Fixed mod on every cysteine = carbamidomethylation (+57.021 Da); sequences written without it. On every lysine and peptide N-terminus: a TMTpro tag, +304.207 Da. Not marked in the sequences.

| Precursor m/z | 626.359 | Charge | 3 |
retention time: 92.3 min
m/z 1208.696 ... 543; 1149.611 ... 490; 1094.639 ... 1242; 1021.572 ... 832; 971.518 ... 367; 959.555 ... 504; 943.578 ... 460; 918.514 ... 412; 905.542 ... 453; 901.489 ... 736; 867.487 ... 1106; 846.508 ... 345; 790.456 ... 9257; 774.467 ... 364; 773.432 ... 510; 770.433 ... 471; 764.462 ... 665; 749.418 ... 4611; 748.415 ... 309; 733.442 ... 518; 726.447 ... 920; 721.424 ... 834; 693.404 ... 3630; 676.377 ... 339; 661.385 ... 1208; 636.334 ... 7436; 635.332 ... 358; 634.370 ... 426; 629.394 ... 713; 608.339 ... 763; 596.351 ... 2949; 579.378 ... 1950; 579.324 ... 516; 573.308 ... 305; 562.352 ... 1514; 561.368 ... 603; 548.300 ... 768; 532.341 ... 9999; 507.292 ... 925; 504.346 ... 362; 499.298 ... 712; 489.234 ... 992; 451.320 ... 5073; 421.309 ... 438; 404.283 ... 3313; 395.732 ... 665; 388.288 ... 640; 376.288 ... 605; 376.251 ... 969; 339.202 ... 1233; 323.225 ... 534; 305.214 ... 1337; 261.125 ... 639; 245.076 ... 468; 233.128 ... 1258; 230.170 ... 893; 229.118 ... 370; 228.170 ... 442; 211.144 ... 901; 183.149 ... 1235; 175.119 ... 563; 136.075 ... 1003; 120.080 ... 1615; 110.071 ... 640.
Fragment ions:
175.119: y1
183.149: int(IP-CO)
211.144: int(IP)
305.214: cleaved tag
339.202: int(PLQ)
376.251: b1
395.732: y7++
499.298: y4
507.292: b2
579.324: y5-NH3
596.351: y5
608.339: a3
636.334: b3
676.377: y6-NH3
693.404: y6
721.424: a4
749.418: b4
773.432: y7-NH3
790.456: y7
901.489: y8-NH3
918.514: y8
959.555: b6
Likeliest peptide: AMEIPLQPPPPVQR
Reliability: 99%
Modified residues: only the fixed ones; Monoisotopic mass: 1876.0565 Da; Intensity explained: 47%; Bonds covered: 10 of 13; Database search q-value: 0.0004; Protein match: Golgi reassembly-stacking protein 1 (Gorasp1, Q91X51); Protein positions: 291-304; Organism: Mus musculus; Residues whose order the peaks leave open: P5-L6, P11-Q13

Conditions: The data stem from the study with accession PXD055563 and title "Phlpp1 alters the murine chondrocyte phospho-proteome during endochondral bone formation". The sample was sourced from Mus musculus. For digestion, trypsin was used. The instrument used was Orbitrap Fusion Lumos.